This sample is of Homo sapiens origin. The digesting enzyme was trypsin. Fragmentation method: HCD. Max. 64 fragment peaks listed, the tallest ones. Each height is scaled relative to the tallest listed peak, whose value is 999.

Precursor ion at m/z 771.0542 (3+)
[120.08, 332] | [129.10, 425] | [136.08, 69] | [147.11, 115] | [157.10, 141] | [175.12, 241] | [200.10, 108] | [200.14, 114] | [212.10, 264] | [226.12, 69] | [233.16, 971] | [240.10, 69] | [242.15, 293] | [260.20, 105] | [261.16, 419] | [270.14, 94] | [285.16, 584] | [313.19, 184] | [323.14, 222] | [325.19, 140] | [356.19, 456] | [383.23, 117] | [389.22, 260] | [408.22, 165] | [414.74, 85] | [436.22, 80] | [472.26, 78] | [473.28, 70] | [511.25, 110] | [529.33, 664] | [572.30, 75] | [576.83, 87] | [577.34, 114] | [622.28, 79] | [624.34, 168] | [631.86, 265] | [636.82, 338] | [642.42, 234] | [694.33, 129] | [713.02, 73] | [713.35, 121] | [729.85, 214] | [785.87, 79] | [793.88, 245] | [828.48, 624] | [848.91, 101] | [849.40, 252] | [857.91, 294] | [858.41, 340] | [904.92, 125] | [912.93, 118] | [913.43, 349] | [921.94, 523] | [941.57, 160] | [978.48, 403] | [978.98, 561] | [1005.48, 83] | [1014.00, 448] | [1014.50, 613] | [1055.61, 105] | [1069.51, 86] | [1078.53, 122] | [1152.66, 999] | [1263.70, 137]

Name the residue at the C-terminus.
Arginine, symbol R.

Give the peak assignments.
175.12 [y1 +R], 473.28 [y4 +GLQ], 828.48 [y7 +RAQ], 414.74 [y7++], 472.26 [y8++ +D], 572.30 [y10++ +AE], 636.82 [y11++ +E], 694.33 [y12++ +D], 729.85 [y13++ +A], 793.88 [y14++ +Q], 857.91 [y15++ +Q], 921.94 [y16++ +Q], 978.48 [y17++ +L], 1014.00 [y18++ +A], 157.10 [b1 +(carb)-I], 285.16 [b2 +Q], 356.19 [b3 +A], 848.91 [y15-H2O++], 849.40 [y15-NH3++], 912.93 [y16-H2O++], 913.43 [y16-NH3++], 1005.48 [y18-NH3++], 1069.51 [y19-NH3++], 129.10 [a1], 200.10 [int(QA)], 242.15 [int(LQ)], 313.19 [int(QAL)], 858.41 [y15++ iso1], 978.98 [y17++ iso1], 1014.50 [y18++ iso1]

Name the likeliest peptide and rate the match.
(carb)-IQALQQQADEAEDRAQGLQR, probability 0.99

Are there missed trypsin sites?
1; cleavage was missed after R14.